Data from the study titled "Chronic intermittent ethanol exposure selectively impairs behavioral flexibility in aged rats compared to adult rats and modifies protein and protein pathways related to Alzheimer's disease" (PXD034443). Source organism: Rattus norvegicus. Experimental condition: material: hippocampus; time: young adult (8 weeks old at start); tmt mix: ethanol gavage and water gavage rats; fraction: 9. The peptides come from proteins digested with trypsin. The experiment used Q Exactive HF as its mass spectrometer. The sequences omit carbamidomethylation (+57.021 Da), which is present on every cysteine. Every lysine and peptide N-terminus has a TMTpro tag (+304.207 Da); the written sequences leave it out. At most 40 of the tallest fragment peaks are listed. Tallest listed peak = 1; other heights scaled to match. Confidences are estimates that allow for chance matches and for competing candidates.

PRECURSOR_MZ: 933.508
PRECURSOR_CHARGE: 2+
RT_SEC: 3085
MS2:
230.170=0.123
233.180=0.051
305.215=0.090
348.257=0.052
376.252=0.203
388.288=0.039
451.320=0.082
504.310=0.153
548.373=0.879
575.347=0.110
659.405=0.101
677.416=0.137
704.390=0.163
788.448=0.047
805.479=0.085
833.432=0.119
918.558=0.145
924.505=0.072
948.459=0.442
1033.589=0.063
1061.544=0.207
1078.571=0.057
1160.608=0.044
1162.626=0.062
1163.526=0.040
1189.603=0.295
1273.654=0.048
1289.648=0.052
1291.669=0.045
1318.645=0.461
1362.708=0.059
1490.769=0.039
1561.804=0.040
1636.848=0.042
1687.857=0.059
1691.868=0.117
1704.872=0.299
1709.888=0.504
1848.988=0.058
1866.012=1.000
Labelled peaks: [(305.215, "cleaved tag"), (348.257, "a1"), (376.252, "b1"), (451.320, "y1"), (504.310, "b2"), (548.373, "y2"), (575.347, "b3"), (659.405, "y3-H2O"), (677.416, "y3"), (704.390, "b4"), (788.448, "y4-NH3"), (805.479, "y4"), (833.432, "b5"), (918.558, "y5"), (924.505, "precursor-H2O++"), (948.459, "b6"), (1033.589, "y6"), (1061.544, "b7"), (1162.626, "y7"), (1189.603, "b8"), (1273.654, "y8-H2O"), (1291.669, "y8"), (1318.645, "b9"), (1362.708, "y9"), (1490.769, "y10"), (1866.012, "precursor")]
Best candidate: AQAEEDLQEPK (very strong)
PTMs: only the fixed ones
Calculated mass: 1865.0028 Da
Share of listed intensity explained: 77%
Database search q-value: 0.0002
Source protein: A-kinase anchor protein 12 (Akap12, Q5QD51)
Protein's organism: Rattus norvegicus
Measured neutral mass: 1865.001 Da
Order taken from the database: none